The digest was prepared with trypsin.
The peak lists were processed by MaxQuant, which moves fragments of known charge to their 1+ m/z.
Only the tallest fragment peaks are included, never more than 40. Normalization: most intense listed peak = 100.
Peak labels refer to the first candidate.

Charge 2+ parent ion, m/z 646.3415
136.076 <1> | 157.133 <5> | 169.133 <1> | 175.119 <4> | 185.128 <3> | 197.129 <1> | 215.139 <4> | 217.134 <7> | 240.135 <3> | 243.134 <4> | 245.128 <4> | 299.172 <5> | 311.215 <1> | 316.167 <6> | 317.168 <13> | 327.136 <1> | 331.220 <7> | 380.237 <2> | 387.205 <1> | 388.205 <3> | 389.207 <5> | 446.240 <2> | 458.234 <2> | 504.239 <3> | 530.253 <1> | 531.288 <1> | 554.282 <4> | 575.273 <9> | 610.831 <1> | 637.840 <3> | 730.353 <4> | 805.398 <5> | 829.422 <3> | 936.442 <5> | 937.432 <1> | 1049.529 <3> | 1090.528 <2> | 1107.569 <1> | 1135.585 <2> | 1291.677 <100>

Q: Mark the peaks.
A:
175.119	y1
331.220	y2
554.282	y9++
185.128	b2
299.172	b3
446.240	b4
730.353	y6-NH3
1090.528	y9-NH3
157.133	a2
1291.677	precursor

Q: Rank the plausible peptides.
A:
- AINFVTEADRR (firm, 99%)